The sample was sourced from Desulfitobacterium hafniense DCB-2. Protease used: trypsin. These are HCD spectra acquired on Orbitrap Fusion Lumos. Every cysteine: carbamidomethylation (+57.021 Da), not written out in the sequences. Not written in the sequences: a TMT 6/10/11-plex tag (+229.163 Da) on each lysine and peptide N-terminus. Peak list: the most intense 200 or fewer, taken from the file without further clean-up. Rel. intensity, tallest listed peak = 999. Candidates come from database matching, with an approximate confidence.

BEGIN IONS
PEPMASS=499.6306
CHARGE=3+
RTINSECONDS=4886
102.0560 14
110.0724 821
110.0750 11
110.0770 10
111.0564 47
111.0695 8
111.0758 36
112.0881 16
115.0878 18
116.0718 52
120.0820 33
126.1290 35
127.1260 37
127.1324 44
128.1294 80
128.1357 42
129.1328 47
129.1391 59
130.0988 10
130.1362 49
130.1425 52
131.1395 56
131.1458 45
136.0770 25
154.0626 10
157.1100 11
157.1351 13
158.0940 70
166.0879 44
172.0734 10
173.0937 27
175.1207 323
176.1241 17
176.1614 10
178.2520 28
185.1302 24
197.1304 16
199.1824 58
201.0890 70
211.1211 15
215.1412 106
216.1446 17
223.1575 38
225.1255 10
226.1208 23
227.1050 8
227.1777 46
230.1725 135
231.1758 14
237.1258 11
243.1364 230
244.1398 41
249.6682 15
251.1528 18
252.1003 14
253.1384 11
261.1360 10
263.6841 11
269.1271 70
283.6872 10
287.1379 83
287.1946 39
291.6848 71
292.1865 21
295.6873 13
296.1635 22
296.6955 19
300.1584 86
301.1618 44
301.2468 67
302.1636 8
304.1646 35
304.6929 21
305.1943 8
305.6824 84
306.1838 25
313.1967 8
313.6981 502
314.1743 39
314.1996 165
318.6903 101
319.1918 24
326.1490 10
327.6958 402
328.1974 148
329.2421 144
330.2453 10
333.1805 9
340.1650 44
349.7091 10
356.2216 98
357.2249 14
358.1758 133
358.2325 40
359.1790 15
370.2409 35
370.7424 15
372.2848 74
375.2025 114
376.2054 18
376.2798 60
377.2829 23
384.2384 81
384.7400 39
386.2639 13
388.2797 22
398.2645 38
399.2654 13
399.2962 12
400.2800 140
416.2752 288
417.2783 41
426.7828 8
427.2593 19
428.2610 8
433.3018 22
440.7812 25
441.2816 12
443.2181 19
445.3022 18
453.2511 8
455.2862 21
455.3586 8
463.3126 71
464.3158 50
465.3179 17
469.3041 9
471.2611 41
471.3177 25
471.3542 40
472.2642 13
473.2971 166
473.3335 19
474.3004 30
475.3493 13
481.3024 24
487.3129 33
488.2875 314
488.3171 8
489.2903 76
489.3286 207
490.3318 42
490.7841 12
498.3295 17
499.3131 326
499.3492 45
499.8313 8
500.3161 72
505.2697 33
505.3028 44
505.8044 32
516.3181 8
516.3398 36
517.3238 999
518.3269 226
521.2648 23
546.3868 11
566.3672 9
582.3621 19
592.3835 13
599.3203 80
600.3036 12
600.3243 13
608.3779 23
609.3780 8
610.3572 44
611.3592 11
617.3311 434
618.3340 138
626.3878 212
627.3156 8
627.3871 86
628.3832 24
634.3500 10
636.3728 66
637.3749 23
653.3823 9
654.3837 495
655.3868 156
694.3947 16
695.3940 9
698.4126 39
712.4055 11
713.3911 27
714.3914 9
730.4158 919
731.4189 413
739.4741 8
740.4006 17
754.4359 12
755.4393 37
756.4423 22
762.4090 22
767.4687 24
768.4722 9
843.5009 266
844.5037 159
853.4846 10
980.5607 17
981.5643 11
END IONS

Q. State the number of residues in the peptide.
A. 11 residues in total.

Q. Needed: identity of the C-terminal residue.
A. Arginine, symbol R.

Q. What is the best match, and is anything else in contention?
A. VSTHILEIAER
Confidence in the match: near certain, 99%
Also possible: none

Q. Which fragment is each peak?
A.
ion	m/z
Imm-E	102.0560
Imm-H	110.0724
Imm-R-NH3	112.0881
reporter ion	126.1290
reporter ion	127.1260
reporter ion	127.1324
reporter ion	128.1294
reporter ion	128.1357
reporter ion	129.1328
reporter ion	129.1391
reporter ion	130.1362
reporter ion	130.1425
reporter ion	131.1395
reporter ion	131.1458
y1-H2O	157.1100
int IA-CO	157.1351
y1-NH3	158.0940
int AE-CO	173.0937
y1	175.1207
y1 iso1	176.1241
int IA	185.1302
int IL-CO	199.1824
int AE	201.0890
int LE-CO	215.1412
int LE-CO iso1	216.1446
int HI-CO	223.1575
int LE-H2O	225.1255
int IL	227.1777
intact tag	230.1725
intact tag iso1	231.1758
int LE	243.1364
int LE iso1	244.1398
int HI	251.1528
y2-NH3	287.1379
int EIA-H2O	296.1635
a1	301.2468
y2	304.1646
int EIA	314.1743
b4-H2O++	318.6903
b4-H2O++ iso1	319.1918
int STH	326.1490
b4++	327.6958
b4++ iso1	328.1974
b1	329.2421
b1 iso1	330.2453
int ILE	356.2216
int ILE iso1	357.2249
y3-NH3	358.1758
y3-NH3 iso1	359.1790
y3	375.2025
y3 iso1	376.2054
b5++	384.2384
b5++ iso1	384.7400
a2	388.2797
b2-H2O	398.2645
b2-H2O iso1	399.2654
b2	416.2752
b2 iso1	417.2783
int LEIA	427.2593
int LEIA iso1	428.2610
b6++	440.7812
b6++ iso1	441.2816
int EIAE	443.2181
int ILEI	469.3041
y4-NH3	471.2611
y4-NH3 iso1	472.2642
y4	488.2875
y4 iso1	489.2903
a3	489.3286
a3 iso1	490.3318
y8++	490.7841
b7++	505.3028
b7++ iso1	505.8044
b3	517.3238
b3 iso1	518.3269
y5-H2O	599.3203
y5-NH3	600.3036
y5-H2O iso1	600.3243
y5	617.3311
y5 iso1	618.3340
a4	626.3878
a4 iso1	627.3871
b4-H2O	636.3728
b4-H2O iso1	637.3749
b4	654.3837
b4 iso1	655.3868
y6-H2O	712.4055
y6-NH3	713.3911
y6-NH3 iso1	714.3914
y6	730.4158
y6 iso1	731.4189
a5	739.4741
b5	767.4687
b5 iso1	768.4722
y7	843.5009
y7 iso1	844.5037
y8	980.5607
y8 iso1	981.5643